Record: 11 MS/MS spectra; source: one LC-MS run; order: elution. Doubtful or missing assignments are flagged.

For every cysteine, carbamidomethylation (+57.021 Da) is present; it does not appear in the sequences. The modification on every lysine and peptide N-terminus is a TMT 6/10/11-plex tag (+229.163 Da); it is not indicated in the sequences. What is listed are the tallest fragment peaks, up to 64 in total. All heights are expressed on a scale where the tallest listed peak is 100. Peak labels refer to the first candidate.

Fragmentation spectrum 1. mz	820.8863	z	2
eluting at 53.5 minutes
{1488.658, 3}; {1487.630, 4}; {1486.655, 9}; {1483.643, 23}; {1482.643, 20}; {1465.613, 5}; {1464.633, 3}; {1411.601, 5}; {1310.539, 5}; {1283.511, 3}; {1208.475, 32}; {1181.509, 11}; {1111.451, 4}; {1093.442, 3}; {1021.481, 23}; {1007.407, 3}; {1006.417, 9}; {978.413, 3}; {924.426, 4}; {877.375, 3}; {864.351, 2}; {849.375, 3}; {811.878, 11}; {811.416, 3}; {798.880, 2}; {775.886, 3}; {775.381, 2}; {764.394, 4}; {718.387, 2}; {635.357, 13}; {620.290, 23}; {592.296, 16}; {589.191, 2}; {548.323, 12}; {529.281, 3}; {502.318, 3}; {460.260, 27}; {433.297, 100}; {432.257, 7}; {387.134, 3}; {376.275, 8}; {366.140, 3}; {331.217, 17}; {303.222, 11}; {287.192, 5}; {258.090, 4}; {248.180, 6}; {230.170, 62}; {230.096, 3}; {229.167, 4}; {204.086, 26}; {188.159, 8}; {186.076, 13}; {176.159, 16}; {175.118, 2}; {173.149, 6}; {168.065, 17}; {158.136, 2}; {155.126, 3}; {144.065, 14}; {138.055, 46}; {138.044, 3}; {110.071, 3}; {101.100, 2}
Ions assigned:
m/z 230.096: internal CP-CO
m/z 230.170: whole tag
m/z 258.090: internal CP
m/z 303.222: a1
m/z 331.217: b1
m/z 376.275: y1
m/z 387.134: internal ECP
m/z 433.297: y2
m/z 460.260: b2
m/z 548.323: y3
m/z 589.191: internal PCESN[+0.9840]
m/z 592.296: a3
m/z 620.290: b3
m/z 635.357: y4
m/z 764.394: y5
m/z 811.878: prec-H2O 2+
m/z 849.375: a5
m/z 877.375: b5
m/z 924.426: y6
m/z 1006.417: b6
m/z 1021.481: y7
m/z 1093.442: b7
m/z 1181.509: y8
m/z 1208.475: b8
Possible peptides:
1. TECPCESN[+0.9840]GK, probability 99%
Theoretical neutral mass: 1639.7588 Da
Cleavages seen: 9 of 9
Order taken from the database: none

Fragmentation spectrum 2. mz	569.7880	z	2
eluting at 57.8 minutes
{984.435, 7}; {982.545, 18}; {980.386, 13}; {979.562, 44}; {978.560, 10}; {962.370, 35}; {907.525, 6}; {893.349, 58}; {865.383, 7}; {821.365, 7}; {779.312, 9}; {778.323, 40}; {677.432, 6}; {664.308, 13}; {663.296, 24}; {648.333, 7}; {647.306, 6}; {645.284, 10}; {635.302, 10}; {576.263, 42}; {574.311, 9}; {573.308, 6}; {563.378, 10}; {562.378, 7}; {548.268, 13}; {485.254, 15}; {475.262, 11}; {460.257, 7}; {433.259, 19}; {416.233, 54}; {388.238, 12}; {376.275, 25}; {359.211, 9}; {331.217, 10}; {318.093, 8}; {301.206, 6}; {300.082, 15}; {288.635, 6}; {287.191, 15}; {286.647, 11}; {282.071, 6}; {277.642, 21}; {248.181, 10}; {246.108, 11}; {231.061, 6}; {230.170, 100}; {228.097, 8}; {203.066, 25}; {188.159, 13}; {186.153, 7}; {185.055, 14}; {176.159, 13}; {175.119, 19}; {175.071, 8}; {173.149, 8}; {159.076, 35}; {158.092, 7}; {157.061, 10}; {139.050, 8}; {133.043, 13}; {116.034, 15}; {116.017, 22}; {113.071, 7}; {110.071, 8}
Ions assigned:
m/z 158.092: y1-NH3
m/z 175.119: y1
m/z 230.170: whole tag
m/z 286.647: y5-H2O 2+
m/z 475.262: y4
m/z 647.306: y6
m/z 664.308: b4
m/z 865.383: b6
Possible peptides:
1. FDGDSNVR, probability 80%

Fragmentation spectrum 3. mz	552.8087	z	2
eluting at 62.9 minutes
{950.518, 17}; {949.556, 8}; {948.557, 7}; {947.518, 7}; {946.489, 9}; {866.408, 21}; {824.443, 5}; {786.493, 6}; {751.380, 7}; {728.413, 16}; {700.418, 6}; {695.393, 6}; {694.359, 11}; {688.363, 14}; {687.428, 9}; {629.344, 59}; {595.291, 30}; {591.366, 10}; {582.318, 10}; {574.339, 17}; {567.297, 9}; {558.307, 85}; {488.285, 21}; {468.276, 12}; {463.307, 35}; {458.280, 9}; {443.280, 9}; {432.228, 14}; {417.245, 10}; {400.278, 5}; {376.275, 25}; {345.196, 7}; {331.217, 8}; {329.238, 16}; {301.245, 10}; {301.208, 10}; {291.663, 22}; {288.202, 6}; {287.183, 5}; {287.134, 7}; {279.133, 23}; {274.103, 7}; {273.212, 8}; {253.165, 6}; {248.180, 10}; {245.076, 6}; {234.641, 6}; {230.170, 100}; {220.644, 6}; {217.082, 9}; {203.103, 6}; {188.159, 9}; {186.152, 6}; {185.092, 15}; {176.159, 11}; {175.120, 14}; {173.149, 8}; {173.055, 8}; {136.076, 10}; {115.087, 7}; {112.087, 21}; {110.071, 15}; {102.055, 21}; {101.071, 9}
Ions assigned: none made
Possible peptides: no peptide assigned

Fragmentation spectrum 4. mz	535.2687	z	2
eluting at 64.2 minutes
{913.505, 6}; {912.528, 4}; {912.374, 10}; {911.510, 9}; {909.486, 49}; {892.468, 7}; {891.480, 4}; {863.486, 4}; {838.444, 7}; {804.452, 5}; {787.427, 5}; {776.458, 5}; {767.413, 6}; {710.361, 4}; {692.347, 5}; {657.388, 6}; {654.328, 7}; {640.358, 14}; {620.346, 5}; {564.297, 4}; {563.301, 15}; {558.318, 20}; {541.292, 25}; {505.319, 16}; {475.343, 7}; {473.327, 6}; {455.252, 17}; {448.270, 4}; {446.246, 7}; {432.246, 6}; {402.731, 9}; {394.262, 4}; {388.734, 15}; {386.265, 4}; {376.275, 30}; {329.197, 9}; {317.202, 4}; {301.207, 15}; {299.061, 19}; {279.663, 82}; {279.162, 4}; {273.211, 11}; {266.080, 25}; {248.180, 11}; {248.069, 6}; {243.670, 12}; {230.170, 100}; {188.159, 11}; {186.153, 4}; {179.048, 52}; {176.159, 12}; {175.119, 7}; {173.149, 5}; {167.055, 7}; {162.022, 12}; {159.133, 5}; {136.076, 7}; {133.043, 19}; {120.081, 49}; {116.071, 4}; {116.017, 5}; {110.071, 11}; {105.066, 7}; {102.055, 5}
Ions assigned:
m/z 120.081: Imm-F
m/z 133.043: Imm-C(cam)
m/z 179.048: y1
m/z 230.170: whole tag
m/z 248.069: y2-H2O
m/z 266.080: y2
m/z 329.197: b4 2+
m/z 402.731: b5 2+
m/z 446.246: b6 2+
m/z 541.292: b3-NH3
m/z 558.318: b3
m/z 640.358: b4-NH3
m/z 657.388: b4
m/z 776.458: a5
m/z 787.427: b5-NH3
m/z 804.452: b5
m/z 863.486: a6
m/z 891.480: b6
Possible peptides:
1. RGDVFSC, probability 95%
Theoretical neutral mass: 1068.5225 Da
Cleavages seen: 4 of 6
Specificity: one end was not made by the enzyme
Order taken from the database: R1-D3

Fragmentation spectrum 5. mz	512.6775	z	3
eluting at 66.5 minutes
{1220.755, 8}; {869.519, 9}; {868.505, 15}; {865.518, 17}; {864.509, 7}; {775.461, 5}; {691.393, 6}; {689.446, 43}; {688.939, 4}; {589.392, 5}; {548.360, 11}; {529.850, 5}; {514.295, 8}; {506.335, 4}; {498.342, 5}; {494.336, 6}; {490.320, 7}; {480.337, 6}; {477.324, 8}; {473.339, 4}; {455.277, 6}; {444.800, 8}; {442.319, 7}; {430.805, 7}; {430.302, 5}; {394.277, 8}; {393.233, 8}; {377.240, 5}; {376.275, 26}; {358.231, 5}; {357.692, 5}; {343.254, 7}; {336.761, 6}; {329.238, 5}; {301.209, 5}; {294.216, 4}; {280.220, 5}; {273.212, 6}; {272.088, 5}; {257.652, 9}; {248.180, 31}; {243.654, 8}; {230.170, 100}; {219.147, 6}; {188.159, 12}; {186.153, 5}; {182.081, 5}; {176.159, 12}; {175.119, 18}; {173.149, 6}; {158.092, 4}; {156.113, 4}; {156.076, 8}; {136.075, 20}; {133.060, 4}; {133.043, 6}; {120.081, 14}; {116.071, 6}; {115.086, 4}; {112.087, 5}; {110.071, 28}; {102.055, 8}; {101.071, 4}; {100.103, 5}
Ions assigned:
m/z 230.170: whole tag
m/z 294.216: b1 2+
m/z 376.275: y1
m/z 394.277: b3 2+
m/z 444.800: b4 2+
m/z 477.324: y2
m/z 494.336: b5 2+
m/z 506.335: prec-H2O 3+
m/z 529.850: b6 2+
m/z 548.360: y3
Possible peptides:
1. KLSTVATK with an M+1 precursor, probability 85%
Theoretical neutral mass: 1534.0063 Da
Cleavages seen: 6 of 7
Order taken from the database: L2-S3

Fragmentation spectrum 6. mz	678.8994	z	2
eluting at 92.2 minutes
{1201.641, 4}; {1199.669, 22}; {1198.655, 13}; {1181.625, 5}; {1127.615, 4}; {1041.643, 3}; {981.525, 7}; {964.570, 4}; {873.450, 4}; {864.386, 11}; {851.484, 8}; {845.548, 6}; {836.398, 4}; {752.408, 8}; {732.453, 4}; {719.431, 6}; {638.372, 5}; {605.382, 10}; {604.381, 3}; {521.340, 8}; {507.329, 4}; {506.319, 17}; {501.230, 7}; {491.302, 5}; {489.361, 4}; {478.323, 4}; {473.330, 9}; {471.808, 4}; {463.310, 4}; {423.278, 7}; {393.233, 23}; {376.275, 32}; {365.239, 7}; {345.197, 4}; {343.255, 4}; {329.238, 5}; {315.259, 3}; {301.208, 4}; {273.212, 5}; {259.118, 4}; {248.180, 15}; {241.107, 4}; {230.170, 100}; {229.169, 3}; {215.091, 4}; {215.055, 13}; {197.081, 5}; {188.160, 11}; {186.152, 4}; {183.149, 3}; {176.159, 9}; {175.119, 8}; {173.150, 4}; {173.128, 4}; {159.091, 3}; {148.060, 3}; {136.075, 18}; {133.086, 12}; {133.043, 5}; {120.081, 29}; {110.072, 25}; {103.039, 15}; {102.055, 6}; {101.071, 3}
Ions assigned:
m/z 120.081: Imm-F
m/z 136.075: Imm-Y
m/z 230.170: whole tag
m/z 365.239: a1
m/z 376.275: y1
m/z 393.233: b1
m/z 478.323: a2
m/z 491.302: y2
m/z 506.319: b2
m/z 605.382: b3
m/z 638.372: y3
m/z 719.431: b4
m/z 752.408: y4
m/z 851.484: y5
m/z 964.570: y6
m/z 981.525: b6
Possible peptides:
1. YLVNFDK, probability 99%
Theoretical neutral mass: 1355.7855 Da
Cleavages seen: 6 of 6
Specificity: one end was not made by the enzyme
Order taken from the database: none

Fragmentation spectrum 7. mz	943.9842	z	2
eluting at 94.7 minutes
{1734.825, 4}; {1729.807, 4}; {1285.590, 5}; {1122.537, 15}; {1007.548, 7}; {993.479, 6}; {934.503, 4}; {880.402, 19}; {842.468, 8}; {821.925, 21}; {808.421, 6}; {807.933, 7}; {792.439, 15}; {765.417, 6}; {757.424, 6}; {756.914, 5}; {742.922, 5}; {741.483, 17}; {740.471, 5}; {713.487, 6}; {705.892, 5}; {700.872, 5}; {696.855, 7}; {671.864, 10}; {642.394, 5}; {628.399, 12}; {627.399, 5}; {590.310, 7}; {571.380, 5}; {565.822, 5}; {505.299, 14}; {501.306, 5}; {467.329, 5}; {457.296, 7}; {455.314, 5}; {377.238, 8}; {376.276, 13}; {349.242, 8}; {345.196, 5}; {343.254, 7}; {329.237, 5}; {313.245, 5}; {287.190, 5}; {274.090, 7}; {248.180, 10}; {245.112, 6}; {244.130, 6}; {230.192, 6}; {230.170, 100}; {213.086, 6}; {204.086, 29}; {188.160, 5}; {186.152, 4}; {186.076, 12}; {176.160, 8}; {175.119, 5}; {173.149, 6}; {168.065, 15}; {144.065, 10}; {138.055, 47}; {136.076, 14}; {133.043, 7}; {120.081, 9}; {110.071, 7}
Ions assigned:
m/z 120.081: Imm-F
m/z 136.076: Imm-Y
m/z 230.170: whole tag
m/z 245.112: y2
m/z 349.242: a1
m/z 377.238: b1
m/z 505.299: b2
m/z 765.417: y4
m/z 821.925: b9 2+
m/z 880.402: b5
m/z 993.479: b6
m/z 1007.548: y6
m/z 1122.537: b7
m/z 1285.590: b8
Possible peptides:
1. FQMEDLEYKPE, probability 99%
Theoretical neutral mass: 1885.9537 Da
Cleavages seen: 7 of 10
Specificity: one end was not made by the enzyme
Order taken from the database: M3-D5, P10-E11

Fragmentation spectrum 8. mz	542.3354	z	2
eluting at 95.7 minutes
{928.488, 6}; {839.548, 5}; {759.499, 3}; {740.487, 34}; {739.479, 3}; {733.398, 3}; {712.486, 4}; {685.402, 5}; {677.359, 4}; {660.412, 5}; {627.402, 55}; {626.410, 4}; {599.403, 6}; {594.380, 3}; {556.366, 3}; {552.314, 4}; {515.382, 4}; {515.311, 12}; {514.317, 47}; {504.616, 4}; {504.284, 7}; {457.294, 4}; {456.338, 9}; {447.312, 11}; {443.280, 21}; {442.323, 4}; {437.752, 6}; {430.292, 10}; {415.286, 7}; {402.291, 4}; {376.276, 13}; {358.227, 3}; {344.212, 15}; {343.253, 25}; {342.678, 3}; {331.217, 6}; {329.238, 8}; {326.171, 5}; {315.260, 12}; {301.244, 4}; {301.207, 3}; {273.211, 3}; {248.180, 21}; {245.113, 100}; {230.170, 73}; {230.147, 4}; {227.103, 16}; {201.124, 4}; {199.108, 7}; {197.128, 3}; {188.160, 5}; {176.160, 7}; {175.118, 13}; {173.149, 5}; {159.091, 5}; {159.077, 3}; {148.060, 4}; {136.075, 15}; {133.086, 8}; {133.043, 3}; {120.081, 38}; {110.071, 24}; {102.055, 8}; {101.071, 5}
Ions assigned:
m/z 102.055: Imm-E
m/z 148.060: y1
m/z 197.128: internal VP
m/z 227.103: y2-H2O
m/z 230.170: whole tag
m/z 245.113: y2
m/z 326.171: y3-H2O
m/z 344.212: b1
m/z 415.286: a2
m/z 443.280: b2
m/z 514.317: b3
m/z 599.403: a4
m/z 627.402: b4
m/z 712.486: a5
m/z 740.487: b5
m/z 839.548: b6
Possible peptides:
1. NVAILVPE, probability 99%
Theoretical neutral mass: 1082.6539 Da
Cleavages seen: 7 of 7
Specificity: one end was not made by the enzyme
Order taken from the database: none

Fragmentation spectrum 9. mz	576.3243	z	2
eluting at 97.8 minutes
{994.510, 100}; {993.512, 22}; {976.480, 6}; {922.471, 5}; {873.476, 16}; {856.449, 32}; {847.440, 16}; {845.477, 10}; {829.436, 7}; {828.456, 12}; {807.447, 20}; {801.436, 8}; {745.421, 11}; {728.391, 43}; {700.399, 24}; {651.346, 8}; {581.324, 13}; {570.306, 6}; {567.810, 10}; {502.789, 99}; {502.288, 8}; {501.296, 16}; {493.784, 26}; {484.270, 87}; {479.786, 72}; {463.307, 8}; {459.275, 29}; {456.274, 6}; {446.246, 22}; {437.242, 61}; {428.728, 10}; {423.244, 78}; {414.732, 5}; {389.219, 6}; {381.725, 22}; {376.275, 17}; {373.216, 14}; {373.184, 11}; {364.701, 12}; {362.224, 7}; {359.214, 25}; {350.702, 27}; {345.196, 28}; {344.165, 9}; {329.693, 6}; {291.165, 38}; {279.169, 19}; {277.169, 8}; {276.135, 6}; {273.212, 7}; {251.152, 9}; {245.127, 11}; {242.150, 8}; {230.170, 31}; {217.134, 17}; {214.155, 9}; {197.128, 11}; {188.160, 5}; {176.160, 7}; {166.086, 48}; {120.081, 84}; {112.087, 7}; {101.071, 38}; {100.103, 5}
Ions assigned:
m/z 101.071: Imm-Q
m/z 112.087: Imm-R-NH3
m/z 120.081: Imm-F
m/z 166.086: y1
m/z 230.170: whole tag
m/z 279.169: y2
m/z 345.196: b1
m/z 364.701: b4-NH3 2+
m/z 373.184: internal PFQ
m/z 373.216: b4 2+
m/z 389.219: y3-H2O
m/z 428.728: b5-NH3 2+
m/z 437.242: b5 2+
m/z 484.270: b2-NH3
m/z 493.784: b6 2+
m/z 501.296: b2
m/z 567.810: prec-NH3 2+
m/z 581.324: b3-NH3
m/z 651.346: y5
m/z 728.391: b4-NH3
m/z 745.421: b4
m/z 807.447: y6
m/z 845.477: a5
m/z 856.449: b5-NH3
m/z 873.476: b5
Possible peptides:
1. DRPFQLF, probability 95%
Theoretical neutral mass: 1150.6338 Da
Cleavages seen: 5 of 6
Specificity: one end was not made by the enzyme
Order taken from the database: P3-F4

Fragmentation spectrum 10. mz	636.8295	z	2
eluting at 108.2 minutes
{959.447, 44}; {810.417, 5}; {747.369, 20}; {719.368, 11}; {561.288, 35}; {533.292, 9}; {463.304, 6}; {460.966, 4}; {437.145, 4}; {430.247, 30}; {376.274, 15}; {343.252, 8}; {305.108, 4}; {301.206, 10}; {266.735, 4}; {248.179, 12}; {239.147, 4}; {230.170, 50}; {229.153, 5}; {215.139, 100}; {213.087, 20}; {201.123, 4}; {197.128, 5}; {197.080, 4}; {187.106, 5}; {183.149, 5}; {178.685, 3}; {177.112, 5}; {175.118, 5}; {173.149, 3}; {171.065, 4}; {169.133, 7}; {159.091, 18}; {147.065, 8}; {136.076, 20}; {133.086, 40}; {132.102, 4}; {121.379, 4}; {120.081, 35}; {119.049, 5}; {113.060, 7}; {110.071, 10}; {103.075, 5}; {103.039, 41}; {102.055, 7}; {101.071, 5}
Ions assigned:
m/z 102.055: Imm-E
m/z 159.091: Imm-W
m/z 197.128: y2-H2O
m/z 213.087: internal PD
m/z 215.139: y2
m/z 230.170: whole tag
m/z 301.206: b1
m/z 430.247: b2
m/z 533.292: a3
m/z 561.288: b3
m/z 719.368: a4
m/z 747.369: b4
m/z 959.447: b6
Possible peptides:
1. AEMWPDVPV, probability 99%
Theoretical neutral mass: 1271.6423 Da
Cleavages seen: 6 of 8
Specificity: one end was not made by the enzyme
Order taken from the database: P5-D6, P8-V9

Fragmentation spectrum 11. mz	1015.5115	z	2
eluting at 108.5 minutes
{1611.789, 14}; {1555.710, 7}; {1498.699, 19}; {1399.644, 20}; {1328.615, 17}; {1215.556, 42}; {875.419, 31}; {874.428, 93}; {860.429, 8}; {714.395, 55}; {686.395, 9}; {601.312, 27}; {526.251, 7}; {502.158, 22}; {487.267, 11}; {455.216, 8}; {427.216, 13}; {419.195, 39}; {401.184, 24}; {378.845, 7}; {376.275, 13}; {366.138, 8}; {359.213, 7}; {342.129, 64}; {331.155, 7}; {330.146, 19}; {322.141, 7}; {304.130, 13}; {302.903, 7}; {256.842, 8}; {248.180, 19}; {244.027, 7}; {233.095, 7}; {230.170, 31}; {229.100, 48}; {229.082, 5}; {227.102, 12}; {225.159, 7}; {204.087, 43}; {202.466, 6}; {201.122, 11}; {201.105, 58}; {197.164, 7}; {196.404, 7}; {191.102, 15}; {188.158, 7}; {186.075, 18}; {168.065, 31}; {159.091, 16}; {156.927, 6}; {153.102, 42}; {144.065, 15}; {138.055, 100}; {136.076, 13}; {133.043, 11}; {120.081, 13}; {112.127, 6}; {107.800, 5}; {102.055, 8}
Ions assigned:
m/z 102.055: Imm-E
m/z 133.043: Imm-C(cam)
m/z 191.102: y2
m/z 230.170: whole tag
m/z 304.130: y3-H2O
m/z 322.141: y3
m/z 330.146: internal PMT
m/z 342.129: internal PED
m/z 359.213: b1
m/z 401.184: y4-H2O
m/z 419.195: y4
m/z 487.267: b2
m/z 502.158: internal CPED
m/z 526.251: internal PEDLA
m/z 601.312: b3
m/z 714.395: b4
m/z 874.428: b5
m/z 1215.556: b8
m/z 1328.615: b9
Possible peptides:
1. EQNICPEDLAVIPMTA, probability 99%
Theoretical neutral mass: 2029.0063 Da
Cleavages seen: 10 of 15
Specificity: one end was not made by the enzyme
Order taken from the database: P6-D8, A10-I12, T15-A16

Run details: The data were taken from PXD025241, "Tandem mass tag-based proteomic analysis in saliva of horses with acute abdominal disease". Sample from Equus caballus. Sample conditions: material: saliva; mixed conditions: acute abdominal disease and healthy horses with pooled internal standard. The proteins were cleaved with trypsin. Run on Q Exactive Plus.